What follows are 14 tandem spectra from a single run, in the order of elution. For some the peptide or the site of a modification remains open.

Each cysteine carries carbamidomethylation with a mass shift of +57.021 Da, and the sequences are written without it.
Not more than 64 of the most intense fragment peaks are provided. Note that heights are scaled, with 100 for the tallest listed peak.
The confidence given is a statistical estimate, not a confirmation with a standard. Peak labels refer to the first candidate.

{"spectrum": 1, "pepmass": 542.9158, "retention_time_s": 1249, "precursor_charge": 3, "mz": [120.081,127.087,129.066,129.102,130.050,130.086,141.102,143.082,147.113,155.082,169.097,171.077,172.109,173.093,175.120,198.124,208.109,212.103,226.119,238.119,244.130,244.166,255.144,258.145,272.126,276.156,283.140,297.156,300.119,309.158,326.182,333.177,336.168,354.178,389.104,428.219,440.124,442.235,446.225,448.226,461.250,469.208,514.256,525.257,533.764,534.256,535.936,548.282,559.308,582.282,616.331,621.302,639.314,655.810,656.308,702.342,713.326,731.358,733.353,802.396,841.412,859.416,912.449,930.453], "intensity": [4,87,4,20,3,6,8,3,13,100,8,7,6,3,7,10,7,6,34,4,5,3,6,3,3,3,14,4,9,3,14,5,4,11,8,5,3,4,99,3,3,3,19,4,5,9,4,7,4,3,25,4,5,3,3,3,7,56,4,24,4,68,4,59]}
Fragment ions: 120.081: imm. F | 173.093: a2 | 175.120: y1 | 461.250: y4 | 548.282: y5 | 582.282: y10++ | 655.810: y11++ | 656.308: y11++ isotope | 713.326: y12++
Sequence: EADFRDQSESTNAR at M+1, probability 0.55

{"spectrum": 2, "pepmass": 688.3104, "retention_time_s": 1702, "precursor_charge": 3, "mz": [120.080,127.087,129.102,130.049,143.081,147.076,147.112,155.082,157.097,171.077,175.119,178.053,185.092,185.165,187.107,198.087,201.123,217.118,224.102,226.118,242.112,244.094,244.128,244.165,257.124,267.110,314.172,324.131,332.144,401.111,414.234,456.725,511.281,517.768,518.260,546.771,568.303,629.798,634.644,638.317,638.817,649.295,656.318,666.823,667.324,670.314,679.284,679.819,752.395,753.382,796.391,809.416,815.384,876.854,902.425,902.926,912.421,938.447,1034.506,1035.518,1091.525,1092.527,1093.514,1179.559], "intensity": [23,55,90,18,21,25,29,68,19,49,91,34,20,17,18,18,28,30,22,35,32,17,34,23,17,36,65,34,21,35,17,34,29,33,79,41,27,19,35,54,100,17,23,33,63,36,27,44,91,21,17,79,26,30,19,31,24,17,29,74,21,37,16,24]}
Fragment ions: none
Sequence: unassigned

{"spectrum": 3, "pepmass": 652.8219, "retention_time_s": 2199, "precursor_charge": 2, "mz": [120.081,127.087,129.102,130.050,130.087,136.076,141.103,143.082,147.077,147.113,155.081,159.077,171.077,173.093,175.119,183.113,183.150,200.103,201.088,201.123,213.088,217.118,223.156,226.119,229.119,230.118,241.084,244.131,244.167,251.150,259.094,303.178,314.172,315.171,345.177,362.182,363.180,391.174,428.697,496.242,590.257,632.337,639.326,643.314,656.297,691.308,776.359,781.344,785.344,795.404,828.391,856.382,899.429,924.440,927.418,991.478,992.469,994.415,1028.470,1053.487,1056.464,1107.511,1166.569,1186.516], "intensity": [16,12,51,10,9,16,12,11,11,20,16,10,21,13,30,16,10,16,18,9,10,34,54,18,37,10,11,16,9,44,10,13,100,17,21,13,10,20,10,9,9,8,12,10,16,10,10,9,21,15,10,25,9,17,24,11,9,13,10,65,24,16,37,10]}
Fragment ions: 136.076: imm. Y | 175.119: y1 | 223.156: a2 | 251.150: b2 | 362.182: b3-H2O | 632.337: y6 | 643.314: prec-H2O++ | 795.404: y7 | 924.440: y8 | 1053.487: y9 | 1166.569: y10
Sequence: HLEEYASEGLR at M+1, probability 0.99
Modified residues: none
Theoretical neutral mass: 1302.6204 Da

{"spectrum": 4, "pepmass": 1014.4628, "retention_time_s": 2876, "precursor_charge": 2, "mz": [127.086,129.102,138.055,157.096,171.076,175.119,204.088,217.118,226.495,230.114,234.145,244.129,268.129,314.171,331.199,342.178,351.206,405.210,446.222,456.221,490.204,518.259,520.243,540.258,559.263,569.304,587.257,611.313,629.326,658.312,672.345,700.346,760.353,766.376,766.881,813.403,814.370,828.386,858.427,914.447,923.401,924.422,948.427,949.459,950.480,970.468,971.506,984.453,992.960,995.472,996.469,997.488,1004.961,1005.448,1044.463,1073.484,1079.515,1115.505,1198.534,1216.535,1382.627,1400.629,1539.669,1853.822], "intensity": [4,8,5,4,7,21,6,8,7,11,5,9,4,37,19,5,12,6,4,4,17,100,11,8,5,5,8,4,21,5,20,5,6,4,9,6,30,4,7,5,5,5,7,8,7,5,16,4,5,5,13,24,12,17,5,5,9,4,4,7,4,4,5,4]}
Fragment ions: 129.102: a2 | 157.096: b2 | 175.119: y1 | 405.210: y3 | 760.353: y6 | 814.370: y13++ | 923.401: y7 | 1004.961: prec-H2O++ | 1005.448: prec-NH3++ | 1079.515: y8 | 1539.669: y12-NH3 | 1853.822: y16-NH3
Sequence: VGAGDASQFDRYPEETER at M+1, probability 0.90
Modified residues: none
Theoretical neutral mass: 2025.9028 Da

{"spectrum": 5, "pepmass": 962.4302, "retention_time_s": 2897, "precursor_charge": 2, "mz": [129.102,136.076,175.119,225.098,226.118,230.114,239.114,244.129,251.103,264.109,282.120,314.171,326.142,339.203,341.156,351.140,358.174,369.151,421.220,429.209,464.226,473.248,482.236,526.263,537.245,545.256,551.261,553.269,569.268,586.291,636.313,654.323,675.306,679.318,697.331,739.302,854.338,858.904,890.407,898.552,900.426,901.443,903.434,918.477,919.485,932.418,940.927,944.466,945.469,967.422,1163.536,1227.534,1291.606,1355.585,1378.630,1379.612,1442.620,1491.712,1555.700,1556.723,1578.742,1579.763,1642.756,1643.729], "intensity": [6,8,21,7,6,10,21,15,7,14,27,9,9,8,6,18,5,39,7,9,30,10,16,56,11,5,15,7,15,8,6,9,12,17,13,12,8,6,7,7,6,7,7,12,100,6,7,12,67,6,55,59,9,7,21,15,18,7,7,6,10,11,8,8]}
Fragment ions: 136.076: imm. Y | 175.119: y1 | 264.109: b2-H2O | 282.120: b2 | 341.156: a3 | 351.140: b3-H2O | 369.151: b3 | 464.226: b4-H2O | 473.248: y4-CH4SO | 482.236: b4 | 537.245: y4 | 551.261: b5-H2O | 569.268: b5 | 675.306: y6-CH4SO | 679.318: b6-H2O | 697.331: b6 | 739.302: y6 | 854.338: y7 | 890.407: y15++ | 967.422: y8 | 1163.536: y10-CH4SO | 1227.534: y10 | 1355.585: y11 | 1378.630: y12-CH4SO | 1442.620: y12 | 1491.712: y13-CH4SO | 1555.700: y13 | 1578.742: y14-CH4SO | 1642.756: y14
Sequence: (carb)-THSLSQPYLDSDM(ox)QSR, probability 0.90
Modified residues: carbamylation on the N-terminus and oxidation on M13
Theoretical neutral mass: 1922.8429 Da

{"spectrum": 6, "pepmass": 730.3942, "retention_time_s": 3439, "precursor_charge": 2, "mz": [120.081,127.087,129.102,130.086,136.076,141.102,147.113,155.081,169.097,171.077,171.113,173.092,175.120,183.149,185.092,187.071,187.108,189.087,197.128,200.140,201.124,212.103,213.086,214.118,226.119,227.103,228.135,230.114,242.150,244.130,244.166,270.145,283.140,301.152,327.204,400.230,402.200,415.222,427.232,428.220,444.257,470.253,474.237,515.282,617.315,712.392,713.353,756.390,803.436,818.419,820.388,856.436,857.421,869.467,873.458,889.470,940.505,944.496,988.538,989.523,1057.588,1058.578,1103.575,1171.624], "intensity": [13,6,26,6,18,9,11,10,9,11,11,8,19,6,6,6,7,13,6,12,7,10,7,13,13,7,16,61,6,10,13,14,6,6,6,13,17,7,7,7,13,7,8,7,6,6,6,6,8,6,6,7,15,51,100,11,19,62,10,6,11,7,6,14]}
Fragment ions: 120.081: imm. F | 171.077: b2-H2O | 175.120: y1 | 189.087: b2 | 270.145: b3-H2O | 283.140: int(APN) | 301.152: int(SVN) | 327.204: int(VNI) | 402.200: b4 | 427.232: y4-NH3 | 444.257: y4 | 515.282: b5 | 856.436: y8-NH3 | 873.458: y8 | 944.496: y9 | 1057.588: y10 | 1171.624: y11
Sequence: TSVNIAPNAFPATR at M+1, probability 0.99
Modified residues: none
Theoretical neutral mass: 1457.7627 Da

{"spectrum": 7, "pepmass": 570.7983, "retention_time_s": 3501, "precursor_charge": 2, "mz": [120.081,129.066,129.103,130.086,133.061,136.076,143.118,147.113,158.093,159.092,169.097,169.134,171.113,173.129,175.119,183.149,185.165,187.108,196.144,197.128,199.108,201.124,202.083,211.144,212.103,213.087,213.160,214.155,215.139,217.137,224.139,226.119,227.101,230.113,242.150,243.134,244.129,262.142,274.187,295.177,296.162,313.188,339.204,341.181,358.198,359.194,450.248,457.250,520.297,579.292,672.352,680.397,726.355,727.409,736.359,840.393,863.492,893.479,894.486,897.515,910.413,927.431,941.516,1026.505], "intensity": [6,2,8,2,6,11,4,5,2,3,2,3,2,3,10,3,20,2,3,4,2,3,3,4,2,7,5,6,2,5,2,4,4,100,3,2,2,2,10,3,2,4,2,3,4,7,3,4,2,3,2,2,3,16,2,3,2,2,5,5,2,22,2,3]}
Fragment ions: 120.081: imm. F | 158.093: y1-NH3 | 175.119: y1 | 185.165: a2 | 213.160: b2 | 450.248: y3 | 579.292: y4 | 726.355: y5 | 840.393: y6 | 910.413: y7-NH3 | 927.431: y7 | 1026.505: y8
Sequence: LVSNFEQFR at M+1, probability 0.99
Modified residues: none
Theoretical neutral mass: 1138.5771 Da

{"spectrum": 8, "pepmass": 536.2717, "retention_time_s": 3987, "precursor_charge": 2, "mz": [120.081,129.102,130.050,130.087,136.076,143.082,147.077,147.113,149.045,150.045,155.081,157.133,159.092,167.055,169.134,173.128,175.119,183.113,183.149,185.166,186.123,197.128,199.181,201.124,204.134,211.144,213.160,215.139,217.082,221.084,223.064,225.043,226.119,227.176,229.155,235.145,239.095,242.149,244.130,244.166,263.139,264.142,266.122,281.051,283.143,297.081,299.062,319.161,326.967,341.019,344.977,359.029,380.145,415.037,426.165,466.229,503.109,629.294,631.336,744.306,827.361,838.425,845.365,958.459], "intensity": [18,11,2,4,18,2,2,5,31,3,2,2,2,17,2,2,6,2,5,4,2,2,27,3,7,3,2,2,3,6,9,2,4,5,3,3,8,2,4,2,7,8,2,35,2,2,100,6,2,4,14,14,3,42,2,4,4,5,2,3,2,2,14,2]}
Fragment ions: 120.081: imm. F | 129.102: y1-H2O | 130.087: y1-NH3 | 136.076: imm. Y | 147.113: y1 | 186.123: y2-H2O | 199.181: a2 | 204.134: y2 | 227.176: b2 | 319.161: y3 | 380.145: int(TDY) | 426.165: int(DYF) | 466.229: y4 | 629.294: y5 | 827.361: y7-H2O | 845.365: y7 | 958.459: y8
Sequence: LITDYFN(deam)GK, probability 0.99
Modified residues: deamidation on N7
Theoretical neutral mass: 1070.5284 Da

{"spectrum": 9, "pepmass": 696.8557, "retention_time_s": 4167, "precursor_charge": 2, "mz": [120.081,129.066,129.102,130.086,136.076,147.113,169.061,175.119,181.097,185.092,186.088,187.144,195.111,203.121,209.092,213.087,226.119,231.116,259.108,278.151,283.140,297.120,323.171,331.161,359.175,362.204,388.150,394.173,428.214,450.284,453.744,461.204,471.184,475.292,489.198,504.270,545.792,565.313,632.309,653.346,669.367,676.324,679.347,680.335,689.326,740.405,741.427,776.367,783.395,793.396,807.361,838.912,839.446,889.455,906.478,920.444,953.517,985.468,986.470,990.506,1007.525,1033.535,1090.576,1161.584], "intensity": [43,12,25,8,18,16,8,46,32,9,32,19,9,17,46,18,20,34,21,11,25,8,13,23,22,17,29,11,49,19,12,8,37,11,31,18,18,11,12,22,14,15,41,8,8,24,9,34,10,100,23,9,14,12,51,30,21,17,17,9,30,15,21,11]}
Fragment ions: 175.119: y1 | 203.121: a2 | 231.116: b2 | 359.175: b3 | 676.324: y5 | 807.361: y6 | 920.444: y7 | 1033.535: y8 | 1161.584: y9
Sequence: MVQILMMQQNR at M+1, probability 0.99
Modified residues: none
Theoretical neutral mass: 1390.6883 Da

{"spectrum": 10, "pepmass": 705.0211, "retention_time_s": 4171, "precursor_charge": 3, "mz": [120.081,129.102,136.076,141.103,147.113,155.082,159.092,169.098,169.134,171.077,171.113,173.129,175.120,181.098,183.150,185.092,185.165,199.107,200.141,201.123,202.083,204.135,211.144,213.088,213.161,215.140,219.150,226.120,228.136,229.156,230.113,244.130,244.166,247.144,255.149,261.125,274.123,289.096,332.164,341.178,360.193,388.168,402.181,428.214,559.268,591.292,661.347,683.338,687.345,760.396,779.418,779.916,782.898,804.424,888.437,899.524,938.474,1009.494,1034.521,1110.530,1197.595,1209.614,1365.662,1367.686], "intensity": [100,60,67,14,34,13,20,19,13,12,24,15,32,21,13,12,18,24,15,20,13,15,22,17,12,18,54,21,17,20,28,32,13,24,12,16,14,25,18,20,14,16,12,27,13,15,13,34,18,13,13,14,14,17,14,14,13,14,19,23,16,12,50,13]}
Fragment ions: 120.081: imm. F | 129.102: y1-H2O | 136.076: imm. Y | 147.113: y1 | 200.141: y3-NH3++ | 219.150: a2 | 247.144: b2 | 332.164: int(PAY) | 388.168: int(CQV) | 402.181: int(ICQ) | 683.338: y12++ | 804.424: y7 | 1034.521: y9 | 1197.595: y10 | 1365.662: b12
Sequence: FVICQVPAYTEGEDSLRK at M+1, probability 0.90
Modified residues: only the fixed ones
Theoretical neutral mass: 2111.0357 Da

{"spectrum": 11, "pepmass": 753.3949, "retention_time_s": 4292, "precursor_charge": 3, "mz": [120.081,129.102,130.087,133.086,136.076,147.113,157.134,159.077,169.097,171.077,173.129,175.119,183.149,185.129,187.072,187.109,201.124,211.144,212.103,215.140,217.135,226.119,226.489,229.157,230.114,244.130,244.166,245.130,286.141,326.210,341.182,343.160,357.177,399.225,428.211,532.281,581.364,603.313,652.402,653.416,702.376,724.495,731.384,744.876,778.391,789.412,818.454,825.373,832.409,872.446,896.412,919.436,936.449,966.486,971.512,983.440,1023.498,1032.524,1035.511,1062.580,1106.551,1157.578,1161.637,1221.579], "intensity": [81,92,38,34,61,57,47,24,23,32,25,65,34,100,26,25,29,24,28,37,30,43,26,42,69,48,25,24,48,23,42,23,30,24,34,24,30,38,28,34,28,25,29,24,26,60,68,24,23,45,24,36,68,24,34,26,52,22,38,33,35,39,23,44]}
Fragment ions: 120.081: imm. F | 129.102: y1-H2O | 130.087: y1-NH3 | 147.113: y1 | 157.134: a2 | 185.129: b2 | 818.454: b8 | 825.373: y7 | 832.409: y8-CH4SO | 896.412: y8 | 919.436: y9-CH4SO | 983.440: y9 | 1032.524: y10-CH4SO | 1062.580: b10 | 1161.637: b11
Sequence: ALAVHPTQPFVLSASDDM(ox)TIK at M+1, probability 0.90
Modified residues: oxidation on M18
Theoretical neutral mass: 2256.1460 Da

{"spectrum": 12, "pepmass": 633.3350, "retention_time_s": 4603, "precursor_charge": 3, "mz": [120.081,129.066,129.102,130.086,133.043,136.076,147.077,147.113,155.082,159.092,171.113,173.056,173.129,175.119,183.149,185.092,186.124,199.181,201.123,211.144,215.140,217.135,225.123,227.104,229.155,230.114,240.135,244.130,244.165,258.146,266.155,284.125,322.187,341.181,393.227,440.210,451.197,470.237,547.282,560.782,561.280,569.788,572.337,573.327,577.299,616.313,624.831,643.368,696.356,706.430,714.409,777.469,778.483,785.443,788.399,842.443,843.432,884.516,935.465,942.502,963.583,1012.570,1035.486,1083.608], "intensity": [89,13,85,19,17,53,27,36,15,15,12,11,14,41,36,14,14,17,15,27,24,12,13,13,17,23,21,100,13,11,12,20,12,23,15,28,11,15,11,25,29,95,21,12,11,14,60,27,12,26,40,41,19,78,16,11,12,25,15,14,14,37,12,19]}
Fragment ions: none
Sequence: unassigned

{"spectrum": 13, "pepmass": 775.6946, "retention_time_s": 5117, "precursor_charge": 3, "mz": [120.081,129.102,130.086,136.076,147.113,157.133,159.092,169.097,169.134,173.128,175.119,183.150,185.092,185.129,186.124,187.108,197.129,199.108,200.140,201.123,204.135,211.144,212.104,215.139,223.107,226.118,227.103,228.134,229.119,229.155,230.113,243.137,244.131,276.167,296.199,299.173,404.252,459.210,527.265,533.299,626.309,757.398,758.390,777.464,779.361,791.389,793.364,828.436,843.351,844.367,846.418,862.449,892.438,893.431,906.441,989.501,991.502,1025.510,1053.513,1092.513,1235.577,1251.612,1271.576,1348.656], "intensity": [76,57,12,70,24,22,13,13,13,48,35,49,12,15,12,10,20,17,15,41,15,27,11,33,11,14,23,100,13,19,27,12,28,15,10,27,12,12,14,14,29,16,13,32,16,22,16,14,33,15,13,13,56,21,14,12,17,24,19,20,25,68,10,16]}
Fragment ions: 120.081: imm. F | 129.102: y1-H2O | 130.086: y1-NH3 | 136.076: imm. Y | 147.113: y1 | 244.131: y2-H2O | 843.351: y7 | 846.418: b8 | 892.438: y8-CH4SO | 1271.576: b11
Sequence: LKSDTDVSYFDPIFTDAM(ox)DK at M+1, probability 0.60

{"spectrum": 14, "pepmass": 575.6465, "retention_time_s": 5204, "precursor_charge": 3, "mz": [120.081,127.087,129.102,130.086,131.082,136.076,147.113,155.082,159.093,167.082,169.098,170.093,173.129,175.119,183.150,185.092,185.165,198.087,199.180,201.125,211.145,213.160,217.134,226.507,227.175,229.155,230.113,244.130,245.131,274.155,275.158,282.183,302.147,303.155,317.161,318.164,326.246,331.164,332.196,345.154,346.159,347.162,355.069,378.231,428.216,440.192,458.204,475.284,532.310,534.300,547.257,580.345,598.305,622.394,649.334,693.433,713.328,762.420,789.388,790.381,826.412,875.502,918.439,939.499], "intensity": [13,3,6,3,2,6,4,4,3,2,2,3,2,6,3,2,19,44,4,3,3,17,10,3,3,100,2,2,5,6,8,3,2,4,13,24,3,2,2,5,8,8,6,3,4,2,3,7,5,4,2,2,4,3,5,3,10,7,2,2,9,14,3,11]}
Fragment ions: 129.102: y1-H2O | 130.086: y1-NH3 | 147.113: y1 | 183.150: a2 | 211.145: b2 | 282.183: b3 | 332.196: y3 | 622.394: b6 | 693.433: b7 | 790.381: y7
Sequence: LPAILNALETQNN(deam)GQK, probability 0.50; alternatively LPAILNALETQN(deam)NGQK, probability 0.10; alternatively LPAILNALETQNNGQK at M+1, probability 0.10
The 1 Da shift has two readings: isotope or deamidation.

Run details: organism=Sporothrix sp. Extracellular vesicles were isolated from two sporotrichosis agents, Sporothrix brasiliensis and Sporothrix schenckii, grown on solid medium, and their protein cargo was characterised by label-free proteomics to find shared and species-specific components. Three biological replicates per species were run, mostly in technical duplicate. Proteins were subjected to digestion with trypsin. The peptide ions were fragmented by HCD; the mass spectrometer was Orbitrap Exploris 480.